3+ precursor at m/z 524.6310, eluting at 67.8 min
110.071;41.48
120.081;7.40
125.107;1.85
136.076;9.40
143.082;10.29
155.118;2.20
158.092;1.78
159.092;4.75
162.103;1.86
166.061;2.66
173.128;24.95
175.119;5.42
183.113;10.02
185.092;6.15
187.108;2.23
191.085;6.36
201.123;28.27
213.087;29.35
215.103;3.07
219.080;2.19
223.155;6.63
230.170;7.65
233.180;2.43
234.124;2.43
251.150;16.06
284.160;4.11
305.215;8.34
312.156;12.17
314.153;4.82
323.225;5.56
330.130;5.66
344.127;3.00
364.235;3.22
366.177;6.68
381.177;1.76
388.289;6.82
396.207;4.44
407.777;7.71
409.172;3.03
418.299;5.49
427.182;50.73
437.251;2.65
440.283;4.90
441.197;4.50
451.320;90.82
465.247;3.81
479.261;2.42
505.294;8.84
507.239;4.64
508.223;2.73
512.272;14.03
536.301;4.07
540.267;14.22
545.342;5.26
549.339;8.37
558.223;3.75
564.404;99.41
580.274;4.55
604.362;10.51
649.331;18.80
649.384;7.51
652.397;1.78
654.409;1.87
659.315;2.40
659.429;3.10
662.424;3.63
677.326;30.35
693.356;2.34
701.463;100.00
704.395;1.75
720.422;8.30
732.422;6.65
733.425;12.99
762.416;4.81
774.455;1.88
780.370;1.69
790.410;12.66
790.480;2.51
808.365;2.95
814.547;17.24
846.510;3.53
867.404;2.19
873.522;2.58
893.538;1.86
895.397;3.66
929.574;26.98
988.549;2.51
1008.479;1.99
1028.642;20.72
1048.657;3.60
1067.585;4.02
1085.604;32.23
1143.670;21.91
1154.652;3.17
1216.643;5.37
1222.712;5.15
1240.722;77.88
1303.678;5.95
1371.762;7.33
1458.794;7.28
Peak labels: immonium H at 110.071 | a(2) at 173.128 | b(2)-18 at 183.113 | internal PD-28 at 185.092 | internal DV-28 at 187.108 | internal SM-28 at 191.085 | b(2) at 201.123 | internal PD at 213.087 | internal DV at 215.103 | internal SM at 219.080 | internal LH-28 at 223.155 | internal LH at 251.150 | whole tag at 305.215 | internal PDV at 312.156 | b(3)-18 at 314.153 | internal DVD at 330.130 | internal MPD at 344.127 | internal LHI at 364.235 | internal DLH at 366.177 | y(4)^2 at 407.777 | internal PDVD at 427.182 | y(1) at 451.320 | internal VDLH at 465.247 | internal DLHI at 479.261 | internal PDVDL at 540.267 | y(2) at 564.404 | internal PDVDLH at 677.326 | y(3) at 701.463 | y(4) at 814.547 | y(5) at 929.574 | b(9) at 1008.479 | y(6) at 1028.642 | y(7) at 1143.670 | y(8)-18 at 1222.712 | y(8) at 1240.722 | y(9) at 1371.762 | y(10) at 1458.794
Call: ISMPDVDLHIK(tmtpro)
Match probability: 50%
Alternatives: ISMPDVDLHLK(tmtpro), 50%
These differ only by I and L, which have the same mass.
Measured neutral mass: 1570.871 Da

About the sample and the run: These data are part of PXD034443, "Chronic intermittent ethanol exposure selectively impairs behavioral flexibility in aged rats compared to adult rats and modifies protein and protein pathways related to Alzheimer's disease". organism=Rattus norvegicus. Recorded for this sample: material: hippocampus; time: young adult (8 weeks old at start); tmt mix: ethanol gavage and water gavage rats; fraction: 23. For digestion, trypsin was used. MS instrument: Q Exactive HF.